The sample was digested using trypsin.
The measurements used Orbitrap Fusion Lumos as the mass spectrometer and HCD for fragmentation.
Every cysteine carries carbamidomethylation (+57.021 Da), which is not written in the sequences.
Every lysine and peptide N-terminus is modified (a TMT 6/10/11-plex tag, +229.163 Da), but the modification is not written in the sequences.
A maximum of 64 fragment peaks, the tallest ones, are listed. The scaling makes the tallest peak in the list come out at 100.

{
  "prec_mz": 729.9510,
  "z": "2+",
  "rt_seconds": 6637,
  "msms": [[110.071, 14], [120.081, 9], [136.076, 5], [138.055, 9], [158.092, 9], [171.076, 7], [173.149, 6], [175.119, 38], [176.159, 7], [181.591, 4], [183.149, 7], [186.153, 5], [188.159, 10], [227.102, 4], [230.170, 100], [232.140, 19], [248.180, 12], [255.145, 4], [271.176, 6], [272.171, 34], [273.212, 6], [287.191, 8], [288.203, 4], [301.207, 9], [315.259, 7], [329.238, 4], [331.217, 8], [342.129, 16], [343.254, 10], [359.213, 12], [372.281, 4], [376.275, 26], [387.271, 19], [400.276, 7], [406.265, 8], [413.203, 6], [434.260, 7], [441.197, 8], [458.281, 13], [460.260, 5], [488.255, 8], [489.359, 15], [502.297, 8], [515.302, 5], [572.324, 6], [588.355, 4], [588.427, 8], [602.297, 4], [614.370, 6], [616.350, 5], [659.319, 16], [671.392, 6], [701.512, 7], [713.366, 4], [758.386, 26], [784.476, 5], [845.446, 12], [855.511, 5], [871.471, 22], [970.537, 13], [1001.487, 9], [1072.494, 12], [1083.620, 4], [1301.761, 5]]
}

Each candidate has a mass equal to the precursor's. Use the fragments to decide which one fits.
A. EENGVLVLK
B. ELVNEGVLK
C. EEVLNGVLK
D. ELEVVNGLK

EENGVLVLK, option A.

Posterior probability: 0.99
Ion assignments: y1 = 376.275, y2 = 489.359, y3 = 588.427, y4 = 701.512, b1 = 359.213, b2 = 488.255, b3 = 602.297, b4 = 659.319, b5 = 758.386, b6 = 871.471, b7 = 970.537, b8 = 1083.620, a1 = 331.217, a2 = 460.260, whole tag = 230.170